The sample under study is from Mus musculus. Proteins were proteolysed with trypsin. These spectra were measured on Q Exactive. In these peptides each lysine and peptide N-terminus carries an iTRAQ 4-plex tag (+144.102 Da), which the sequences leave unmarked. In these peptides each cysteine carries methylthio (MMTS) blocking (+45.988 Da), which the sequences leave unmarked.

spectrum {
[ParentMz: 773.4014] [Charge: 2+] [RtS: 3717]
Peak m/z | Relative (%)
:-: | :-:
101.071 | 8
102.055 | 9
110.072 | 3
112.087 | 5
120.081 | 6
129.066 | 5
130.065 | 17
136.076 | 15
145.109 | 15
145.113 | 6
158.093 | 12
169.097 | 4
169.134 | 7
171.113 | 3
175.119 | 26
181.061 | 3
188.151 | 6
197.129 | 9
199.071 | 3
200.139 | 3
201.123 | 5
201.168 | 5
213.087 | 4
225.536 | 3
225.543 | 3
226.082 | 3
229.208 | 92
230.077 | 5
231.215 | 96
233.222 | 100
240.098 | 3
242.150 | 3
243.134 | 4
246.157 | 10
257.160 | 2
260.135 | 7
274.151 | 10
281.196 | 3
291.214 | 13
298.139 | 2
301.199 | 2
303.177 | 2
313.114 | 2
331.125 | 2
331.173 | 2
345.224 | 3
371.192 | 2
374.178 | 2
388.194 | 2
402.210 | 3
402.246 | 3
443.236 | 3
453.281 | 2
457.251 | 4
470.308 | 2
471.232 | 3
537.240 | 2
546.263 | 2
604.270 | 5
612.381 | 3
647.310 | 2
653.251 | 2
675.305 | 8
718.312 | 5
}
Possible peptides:
1. ENTDNIQLEVAR (probable, 90%)
Chemical formula: C61[13C]3H108N19[15N]O24
Calculated monoisotopic mass: 1544.7916 Da
Explained intensity: 18%
Cleavages seen: 7 of 11
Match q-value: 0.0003
Protein match: Adhesion G protein-coupled receptor L3 (Adgrl3, Q80TS3)
Position in protein: 760-771
Order not shown by the fragments: T3-D4, I6-E9
Annotation:
- y(1), 175.119
- whole tag, 145.109
- y(1)-NH3, 158.093
- b(1), 274.151
- y(2), 246.157
- Imm-E, 102.055
- Imm-Q, 101.071
- b(5), 718.312
- Imm-R-NH3, 112.087
- b(4), 604.270
- y(3), 345.224
- b(3)-H2O, 471.232
- b(2), 388.194